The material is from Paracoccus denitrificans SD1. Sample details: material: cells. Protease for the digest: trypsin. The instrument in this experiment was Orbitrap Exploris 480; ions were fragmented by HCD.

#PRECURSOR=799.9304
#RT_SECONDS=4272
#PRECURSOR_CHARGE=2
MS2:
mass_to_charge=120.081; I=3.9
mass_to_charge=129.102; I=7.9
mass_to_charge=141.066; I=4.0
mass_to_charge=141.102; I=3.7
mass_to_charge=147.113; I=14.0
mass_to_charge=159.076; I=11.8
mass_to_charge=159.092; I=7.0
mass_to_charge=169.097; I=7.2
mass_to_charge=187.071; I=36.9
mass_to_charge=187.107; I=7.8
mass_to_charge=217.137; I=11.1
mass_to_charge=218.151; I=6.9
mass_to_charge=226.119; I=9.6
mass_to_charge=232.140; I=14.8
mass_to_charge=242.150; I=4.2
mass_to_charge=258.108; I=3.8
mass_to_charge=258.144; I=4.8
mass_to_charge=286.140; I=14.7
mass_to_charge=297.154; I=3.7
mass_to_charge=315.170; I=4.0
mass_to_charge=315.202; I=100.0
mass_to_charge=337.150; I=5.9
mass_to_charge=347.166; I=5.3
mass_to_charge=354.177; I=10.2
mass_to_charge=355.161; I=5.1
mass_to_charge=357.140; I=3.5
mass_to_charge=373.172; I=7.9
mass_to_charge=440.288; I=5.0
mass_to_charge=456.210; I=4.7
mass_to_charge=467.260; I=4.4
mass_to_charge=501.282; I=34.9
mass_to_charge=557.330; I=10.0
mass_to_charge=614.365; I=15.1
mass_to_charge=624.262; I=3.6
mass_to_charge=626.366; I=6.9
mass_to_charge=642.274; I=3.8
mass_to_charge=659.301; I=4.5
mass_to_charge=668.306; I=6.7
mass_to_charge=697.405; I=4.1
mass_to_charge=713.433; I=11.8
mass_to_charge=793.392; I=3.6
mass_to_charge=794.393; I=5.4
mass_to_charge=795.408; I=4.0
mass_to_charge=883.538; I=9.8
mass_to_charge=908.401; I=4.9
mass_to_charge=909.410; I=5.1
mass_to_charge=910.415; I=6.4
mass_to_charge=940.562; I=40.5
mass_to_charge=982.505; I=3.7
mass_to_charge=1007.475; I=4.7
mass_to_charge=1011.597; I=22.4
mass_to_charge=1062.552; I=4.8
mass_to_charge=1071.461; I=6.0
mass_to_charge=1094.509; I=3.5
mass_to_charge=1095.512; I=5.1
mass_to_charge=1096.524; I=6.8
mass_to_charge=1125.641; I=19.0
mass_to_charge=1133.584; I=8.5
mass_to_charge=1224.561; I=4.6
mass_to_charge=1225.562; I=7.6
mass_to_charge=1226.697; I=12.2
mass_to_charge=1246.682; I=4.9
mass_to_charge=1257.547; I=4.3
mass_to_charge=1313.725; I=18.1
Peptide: GEVSTNAGGLVLWPAK
Probability correct: 99%
PTMs: none; Chemical formula: C72H115N19O22; Theoretical neutral mass: 1597.8464 Da; Neutral mass: 1597.846 Da; Order not shown by the fragments: G1-E2, G9-L10
Peaks accounted for: 129.10 [y1-H2O], 141.10 [internal PA-CO], 147.11 [y1], 159.08 [a2], 159.09 [immonium W], 169.10 [internal PA], 187.07 [b2], 187.11 [internal VS], 218.15 [y2], 258.14 [a3], 286.14 [b3], 315.20 [y3], 355.16 [b4-H2O], 373.17 [b4], 456.21 [b5-H2O], 501.28 [y4], 614.37 [y5], 642.27 [b7-NH3], 659.30 [b7], 713.43 [y6], 883.54 [y8], 940.56 [y9], 1011.60 [y10], 1125.64 [y11], 1226.70 [y12], 1313.73 [y13]